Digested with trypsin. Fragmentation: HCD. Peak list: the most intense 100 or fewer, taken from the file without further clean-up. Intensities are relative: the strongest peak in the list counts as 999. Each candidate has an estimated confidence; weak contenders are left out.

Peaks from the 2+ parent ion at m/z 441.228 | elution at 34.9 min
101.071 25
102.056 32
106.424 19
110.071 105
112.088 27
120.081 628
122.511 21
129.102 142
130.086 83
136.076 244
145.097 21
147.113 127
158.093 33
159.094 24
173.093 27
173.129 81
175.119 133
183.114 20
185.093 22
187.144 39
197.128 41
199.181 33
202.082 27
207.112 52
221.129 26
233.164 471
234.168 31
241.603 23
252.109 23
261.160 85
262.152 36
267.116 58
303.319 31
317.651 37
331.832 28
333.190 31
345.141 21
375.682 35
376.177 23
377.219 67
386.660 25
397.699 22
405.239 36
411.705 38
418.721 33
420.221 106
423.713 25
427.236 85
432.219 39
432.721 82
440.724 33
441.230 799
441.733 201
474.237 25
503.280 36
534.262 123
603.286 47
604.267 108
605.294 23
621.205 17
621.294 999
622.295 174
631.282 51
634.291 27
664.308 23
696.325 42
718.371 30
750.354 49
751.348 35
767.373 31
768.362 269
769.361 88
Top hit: LFSNSASR
Confidence: 99%
Modifications: none
Monoisotopic mass: 880.4403 Da
Explained intensity: 69%
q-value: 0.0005
Peak annotations: y1+ +R at 175.119, y2+ +S at 262.152, y3+ +A at 333.190, y4+ +S at 420.221, y5+ +N at 534.262, y6+ +S at 621.294, y7+ +F at 768.362, b2+ +LF at 261.160, y1-NH3+ at 158.093, y6-NH3+ at 604.267, y7-H2O+ at 750.354, y7-NH3+ at 751.348, y7-H2O++ at 375.682, y7-NH3++ at 376.177, b6-NH3+ at 603.286, a2+ at 233.164, precursor-H2O++ at 432.219, precursor-NH3++ at 432.721, precursor++ at 441.230, internal SN at 202.082, immonium R-NH3 at 112.088, immonium F at 120.081, a2+ isotope at 234.168, precursor++ isotope at 441.733, y6+ isotope at 622.295, y7+ isotope at 769.361